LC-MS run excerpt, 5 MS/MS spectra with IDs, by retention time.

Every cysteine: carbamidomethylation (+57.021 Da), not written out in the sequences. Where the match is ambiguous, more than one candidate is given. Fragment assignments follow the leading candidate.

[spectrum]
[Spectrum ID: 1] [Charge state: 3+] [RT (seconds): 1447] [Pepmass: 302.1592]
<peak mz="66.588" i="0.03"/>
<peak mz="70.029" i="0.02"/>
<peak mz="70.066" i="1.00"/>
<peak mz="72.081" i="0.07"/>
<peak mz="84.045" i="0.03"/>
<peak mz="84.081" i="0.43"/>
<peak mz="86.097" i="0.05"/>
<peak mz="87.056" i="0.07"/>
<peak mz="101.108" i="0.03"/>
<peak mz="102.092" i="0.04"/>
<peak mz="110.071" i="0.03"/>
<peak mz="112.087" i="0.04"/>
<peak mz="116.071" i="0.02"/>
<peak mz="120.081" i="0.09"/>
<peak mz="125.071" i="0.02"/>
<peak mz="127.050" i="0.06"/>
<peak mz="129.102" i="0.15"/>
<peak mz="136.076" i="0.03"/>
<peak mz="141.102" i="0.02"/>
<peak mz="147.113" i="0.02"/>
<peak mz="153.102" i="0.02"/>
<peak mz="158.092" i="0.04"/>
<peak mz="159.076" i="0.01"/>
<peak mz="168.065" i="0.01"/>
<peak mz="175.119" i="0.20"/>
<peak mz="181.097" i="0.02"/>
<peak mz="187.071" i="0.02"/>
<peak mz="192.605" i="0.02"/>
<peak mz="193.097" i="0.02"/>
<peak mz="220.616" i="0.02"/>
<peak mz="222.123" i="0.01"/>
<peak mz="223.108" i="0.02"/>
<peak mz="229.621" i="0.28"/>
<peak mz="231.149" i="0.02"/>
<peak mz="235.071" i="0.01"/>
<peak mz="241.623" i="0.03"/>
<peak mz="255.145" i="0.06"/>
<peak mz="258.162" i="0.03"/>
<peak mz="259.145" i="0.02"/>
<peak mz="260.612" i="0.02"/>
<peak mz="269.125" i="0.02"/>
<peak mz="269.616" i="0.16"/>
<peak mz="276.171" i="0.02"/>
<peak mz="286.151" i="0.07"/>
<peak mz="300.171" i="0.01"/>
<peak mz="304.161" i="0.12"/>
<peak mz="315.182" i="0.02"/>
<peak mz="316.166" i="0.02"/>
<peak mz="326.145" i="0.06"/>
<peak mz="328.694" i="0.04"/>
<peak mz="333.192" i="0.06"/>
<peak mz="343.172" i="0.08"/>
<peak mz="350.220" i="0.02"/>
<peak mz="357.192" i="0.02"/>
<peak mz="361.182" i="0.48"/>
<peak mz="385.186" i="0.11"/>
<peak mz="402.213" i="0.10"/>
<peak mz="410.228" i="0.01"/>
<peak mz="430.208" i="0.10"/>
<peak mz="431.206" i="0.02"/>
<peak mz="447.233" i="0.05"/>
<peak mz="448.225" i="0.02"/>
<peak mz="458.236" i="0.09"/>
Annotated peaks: immonium P 70.07, y3 361.18, immonium K-17 84.08, y4(2+) 229.62, y1 175.12, y2 304.16, b4-17 430.21, immonium F 120.08, y4 458.24, y3-18 343.17, y2-18 286.15, immonium N 87.06, b3 333.19, internal-GNPG 326.15, b4 447.23, immonium R-17 112.09, y1-17 158.09, b2-18 258.16, immonium E-18 84.05, a1 101.11, b3-17 316.17, y4-18(2+) 220.62, y3(2+) 181.10, b3-18 315.18, b2 276.17, internal-GNP 269.13, internal-GE 187.07, b2-17 259.15, internal-GE-28 159.08
Suggested sequence: KFGNPGER 99%
Modifications: none | Precursor mass error: -0.5 ppm | Share of listed intensity explained: 73% | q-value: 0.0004 | Precursor neutral mass: 903.456 Da

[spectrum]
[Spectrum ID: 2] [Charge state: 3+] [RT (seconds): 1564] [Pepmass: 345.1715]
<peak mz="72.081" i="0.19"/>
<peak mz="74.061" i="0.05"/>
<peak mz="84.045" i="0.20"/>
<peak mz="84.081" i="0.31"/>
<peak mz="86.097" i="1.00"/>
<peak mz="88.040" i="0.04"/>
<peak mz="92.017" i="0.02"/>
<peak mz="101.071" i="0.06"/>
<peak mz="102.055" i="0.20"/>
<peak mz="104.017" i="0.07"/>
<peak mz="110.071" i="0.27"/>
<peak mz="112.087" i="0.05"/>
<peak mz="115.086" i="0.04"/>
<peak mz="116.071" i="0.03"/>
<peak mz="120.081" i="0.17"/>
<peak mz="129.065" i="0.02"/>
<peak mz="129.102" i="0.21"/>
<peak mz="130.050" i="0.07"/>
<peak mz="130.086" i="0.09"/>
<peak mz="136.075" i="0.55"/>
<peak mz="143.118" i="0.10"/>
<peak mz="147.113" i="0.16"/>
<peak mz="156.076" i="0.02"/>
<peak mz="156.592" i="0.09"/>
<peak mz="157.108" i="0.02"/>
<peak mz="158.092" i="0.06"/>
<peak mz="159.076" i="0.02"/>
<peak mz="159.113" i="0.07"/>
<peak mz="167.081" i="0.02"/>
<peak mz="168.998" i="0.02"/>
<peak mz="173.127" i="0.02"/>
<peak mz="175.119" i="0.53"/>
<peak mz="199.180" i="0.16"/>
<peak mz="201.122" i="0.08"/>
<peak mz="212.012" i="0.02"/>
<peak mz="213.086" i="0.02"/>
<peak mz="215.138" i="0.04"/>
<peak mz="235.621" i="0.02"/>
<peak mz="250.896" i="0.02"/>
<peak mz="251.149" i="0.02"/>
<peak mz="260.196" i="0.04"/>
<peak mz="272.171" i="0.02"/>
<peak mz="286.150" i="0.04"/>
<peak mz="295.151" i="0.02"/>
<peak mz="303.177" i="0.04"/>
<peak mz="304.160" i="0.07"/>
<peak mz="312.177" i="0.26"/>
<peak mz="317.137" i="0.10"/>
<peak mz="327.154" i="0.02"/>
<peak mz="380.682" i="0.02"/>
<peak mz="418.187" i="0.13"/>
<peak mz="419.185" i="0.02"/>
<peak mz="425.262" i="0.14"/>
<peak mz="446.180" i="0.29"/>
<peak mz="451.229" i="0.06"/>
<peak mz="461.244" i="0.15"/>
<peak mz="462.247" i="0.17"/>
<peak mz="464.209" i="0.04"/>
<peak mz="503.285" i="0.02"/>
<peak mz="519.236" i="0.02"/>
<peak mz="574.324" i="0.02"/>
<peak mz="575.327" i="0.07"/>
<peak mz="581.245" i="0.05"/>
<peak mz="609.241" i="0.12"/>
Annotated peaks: immonium L/I 86.10, immonium Y 136.08, y1 175.12, b3 446.18, immonium H 110.07, y2 312.18, immonium E-18 84.05, immonium E 102.06, y3 425.26, a3 418.19, b4 609.24, b2 317.14, y2(2+) 156.59, y1-17 158.09, a4 581.25, immonium R-17 112.09, y4-17(2+) 286.15, internal-LH 251.15, b2(2+) 159.08, y1-18 157.11, y2-17 295.15
Suggested sequence: RCEYLHR 98%
Modifications: only the fixed ones | Precursor mass error: +0.3 ppm | Share of listed intensity explained: 59% | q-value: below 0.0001 | Precursor neutral mass: 1032.493 Da

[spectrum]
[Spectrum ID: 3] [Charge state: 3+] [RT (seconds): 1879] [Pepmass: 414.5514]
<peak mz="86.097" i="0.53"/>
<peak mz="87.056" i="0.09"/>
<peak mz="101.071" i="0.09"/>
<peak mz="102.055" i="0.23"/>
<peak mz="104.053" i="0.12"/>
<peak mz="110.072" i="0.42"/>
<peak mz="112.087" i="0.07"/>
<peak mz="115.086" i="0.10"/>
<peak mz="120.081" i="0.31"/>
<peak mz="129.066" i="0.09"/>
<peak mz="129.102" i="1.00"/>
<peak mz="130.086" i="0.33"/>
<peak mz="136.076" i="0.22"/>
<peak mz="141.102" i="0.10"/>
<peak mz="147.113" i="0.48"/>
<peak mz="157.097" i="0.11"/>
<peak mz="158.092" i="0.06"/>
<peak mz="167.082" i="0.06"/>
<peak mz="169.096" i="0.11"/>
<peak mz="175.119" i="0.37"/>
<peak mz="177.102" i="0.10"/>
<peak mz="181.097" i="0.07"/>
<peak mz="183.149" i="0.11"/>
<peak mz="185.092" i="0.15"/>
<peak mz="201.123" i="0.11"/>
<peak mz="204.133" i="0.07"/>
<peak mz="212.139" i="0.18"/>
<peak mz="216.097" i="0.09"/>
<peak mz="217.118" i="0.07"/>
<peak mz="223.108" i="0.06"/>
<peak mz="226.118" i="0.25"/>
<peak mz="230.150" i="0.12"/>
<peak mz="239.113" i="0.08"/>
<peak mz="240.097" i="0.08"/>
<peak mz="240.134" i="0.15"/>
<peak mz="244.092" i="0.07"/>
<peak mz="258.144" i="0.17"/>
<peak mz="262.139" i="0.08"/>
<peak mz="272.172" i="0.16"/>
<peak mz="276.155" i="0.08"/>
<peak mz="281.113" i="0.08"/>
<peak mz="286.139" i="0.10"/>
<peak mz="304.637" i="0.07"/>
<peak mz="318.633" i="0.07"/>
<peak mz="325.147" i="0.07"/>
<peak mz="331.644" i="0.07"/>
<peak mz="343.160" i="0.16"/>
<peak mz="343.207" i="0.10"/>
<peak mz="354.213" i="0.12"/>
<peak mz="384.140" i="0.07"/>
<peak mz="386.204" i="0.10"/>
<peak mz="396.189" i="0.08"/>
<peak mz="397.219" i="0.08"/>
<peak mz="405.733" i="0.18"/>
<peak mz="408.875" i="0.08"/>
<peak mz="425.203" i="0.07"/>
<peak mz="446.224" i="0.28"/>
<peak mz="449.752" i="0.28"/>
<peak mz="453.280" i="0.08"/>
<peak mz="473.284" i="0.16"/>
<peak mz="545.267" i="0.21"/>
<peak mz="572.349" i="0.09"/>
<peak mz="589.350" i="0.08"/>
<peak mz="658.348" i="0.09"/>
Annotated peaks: y1-18 129.10, immonium L/I 86.10, y1 147.11, immonium H 110.07, y1-17 130.09, immonium E 102.06, b2 258.14, b3-18(2+) 185.09, b2-18 240.13, a2 230.15, y5 589.35, y2 276.16, precursor-17(3+) 408.88, b5-17(2+) 318.63
Suggested sequence: KEEEHSLLEK 90%
Modifications: none | Precursor mass error: +2.0 ppm | Share of listed intensity explained: 39% | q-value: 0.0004 | Precursor neutral mass: 1240.632 Da

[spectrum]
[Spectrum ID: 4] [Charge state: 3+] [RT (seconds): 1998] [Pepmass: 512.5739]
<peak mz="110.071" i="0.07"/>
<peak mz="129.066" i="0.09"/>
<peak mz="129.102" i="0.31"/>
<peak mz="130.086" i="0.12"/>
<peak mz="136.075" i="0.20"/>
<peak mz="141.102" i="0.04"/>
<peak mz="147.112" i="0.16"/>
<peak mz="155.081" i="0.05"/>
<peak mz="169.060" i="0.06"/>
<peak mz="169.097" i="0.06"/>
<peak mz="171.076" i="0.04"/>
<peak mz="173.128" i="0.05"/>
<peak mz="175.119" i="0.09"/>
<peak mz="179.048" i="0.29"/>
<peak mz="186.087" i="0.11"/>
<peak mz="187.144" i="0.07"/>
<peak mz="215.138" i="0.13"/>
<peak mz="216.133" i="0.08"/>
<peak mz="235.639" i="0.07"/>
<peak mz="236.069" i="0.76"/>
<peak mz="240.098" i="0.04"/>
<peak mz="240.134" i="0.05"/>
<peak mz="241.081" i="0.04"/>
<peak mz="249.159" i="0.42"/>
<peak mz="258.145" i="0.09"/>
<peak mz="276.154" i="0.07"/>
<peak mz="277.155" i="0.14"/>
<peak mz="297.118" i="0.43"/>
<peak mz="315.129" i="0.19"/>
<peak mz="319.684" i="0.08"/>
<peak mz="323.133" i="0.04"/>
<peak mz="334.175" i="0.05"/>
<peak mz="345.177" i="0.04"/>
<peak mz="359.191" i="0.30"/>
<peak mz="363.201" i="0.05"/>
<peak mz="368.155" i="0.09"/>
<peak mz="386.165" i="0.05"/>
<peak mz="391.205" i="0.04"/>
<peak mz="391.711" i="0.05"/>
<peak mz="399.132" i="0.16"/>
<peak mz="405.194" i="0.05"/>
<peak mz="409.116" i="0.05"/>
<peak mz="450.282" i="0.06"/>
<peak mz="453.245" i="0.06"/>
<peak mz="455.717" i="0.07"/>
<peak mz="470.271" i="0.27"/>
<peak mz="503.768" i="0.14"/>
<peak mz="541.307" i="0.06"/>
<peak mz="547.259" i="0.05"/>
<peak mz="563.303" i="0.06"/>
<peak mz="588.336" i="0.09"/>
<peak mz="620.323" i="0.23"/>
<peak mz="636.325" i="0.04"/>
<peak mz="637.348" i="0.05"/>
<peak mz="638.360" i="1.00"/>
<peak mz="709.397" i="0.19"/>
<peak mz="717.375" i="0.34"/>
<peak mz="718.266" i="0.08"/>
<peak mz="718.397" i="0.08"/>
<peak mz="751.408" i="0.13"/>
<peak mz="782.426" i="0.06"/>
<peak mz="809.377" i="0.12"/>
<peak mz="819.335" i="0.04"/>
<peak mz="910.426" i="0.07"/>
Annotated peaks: y7 717.38, y1-18 129.10, y7(2+) 359.19, y6 620.32, y1 147.11, y1-17 130.09, y2-18 258.15, b2 216.13, y2 276.15, y5 563.30, b3 345.18, b7 819.34
Suggested sequence: SKEEEDTPGSSLEK 99%
Modifications: none | Precursor mass error: +0.0 ppm | Share of listed intensity explained: 21% | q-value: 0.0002 | Precursor neutral mass: 1534.700 Da

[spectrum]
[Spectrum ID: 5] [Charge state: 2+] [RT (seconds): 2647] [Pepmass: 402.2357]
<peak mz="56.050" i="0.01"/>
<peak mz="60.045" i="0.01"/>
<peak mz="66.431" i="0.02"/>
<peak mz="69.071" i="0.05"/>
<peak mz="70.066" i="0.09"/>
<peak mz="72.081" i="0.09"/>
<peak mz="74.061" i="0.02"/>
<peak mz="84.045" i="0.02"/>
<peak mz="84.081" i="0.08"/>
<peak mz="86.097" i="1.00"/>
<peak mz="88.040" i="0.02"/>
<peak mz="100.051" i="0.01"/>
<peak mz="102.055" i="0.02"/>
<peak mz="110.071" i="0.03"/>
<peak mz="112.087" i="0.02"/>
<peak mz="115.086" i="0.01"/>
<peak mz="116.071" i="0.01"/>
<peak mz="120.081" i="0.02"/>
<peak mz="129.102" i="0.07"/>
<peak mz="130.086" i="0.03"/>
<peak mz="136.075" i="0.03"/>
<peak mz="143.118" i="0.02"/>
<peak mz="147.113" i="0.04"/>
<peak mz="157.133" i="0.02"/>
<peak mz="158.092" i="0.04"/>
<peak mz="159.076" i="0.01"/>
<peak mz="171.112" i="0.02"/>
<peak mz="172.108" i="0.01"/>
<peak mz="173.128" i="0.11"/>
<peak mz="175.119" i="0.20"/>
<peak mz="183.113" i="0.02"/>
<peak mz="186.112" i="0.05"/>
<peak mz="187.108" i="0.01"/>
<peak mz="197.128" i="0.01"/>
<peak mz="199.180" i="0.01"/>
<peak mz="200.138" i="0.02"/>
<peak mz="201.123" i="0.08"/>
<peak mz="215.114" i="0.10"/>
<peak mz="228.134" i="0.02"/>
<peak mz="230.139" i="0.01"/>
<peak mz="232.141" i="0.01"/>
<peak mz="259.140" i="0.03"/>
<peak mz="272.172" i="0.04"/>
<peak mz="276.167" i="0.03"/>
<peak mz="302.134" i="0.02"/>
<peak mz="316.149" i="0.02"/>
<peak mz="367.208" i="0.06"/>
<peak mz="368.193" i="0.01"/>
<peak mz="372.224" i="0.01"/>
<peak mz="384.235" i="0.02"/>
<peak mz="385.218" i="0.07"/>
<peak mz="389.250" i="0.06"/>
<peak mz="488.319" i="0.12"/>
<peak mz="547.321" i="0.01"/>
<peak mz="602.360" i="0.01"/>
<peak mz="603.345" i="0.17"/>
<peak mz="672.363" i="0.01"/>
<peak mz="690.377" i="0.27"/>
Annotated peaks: immonium L/I 86.10, y6 690.38, y1 175.12, y5 603.35, y4 488.32, a2 173.13, immonium V 72.08, b2 201.12, y3 389.25, y1-17 158.09, y2 276.17, y2-17 259.14, immonium R-17 112.09, immonium T 74.06, immonium D 88.04, internal-SDV 302.13, b3 316.15, b2-18 183.11, y6-18 672.36, y3-17 372.22, immonium S 60.05
Suggested sequence: ISDVITR 99%
Modifications: none | Precursor mass error: +2.5 ppm | Share of listed intensity explained: 68% | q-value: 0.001 | Precursor neutral mass: 802.457 Da

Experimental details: This one is from Mus musculus. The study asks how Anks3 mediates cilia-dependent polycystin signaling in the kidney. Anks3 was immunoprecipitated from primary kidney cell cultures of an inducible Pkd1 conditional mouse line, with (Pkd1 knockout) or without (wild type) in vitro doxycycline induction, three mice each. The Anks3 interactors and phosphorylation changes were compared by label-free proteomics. Experimental condition: strain: Pkd1 flox/flox; Pax8rtTA; TetOCre; material: primary kidney cell culture; extract: anti-Anks3 immunoprecipitate, 75 kDa gel band. Digestion: trypsin. Analysis was carried out on Q Exactive Plus.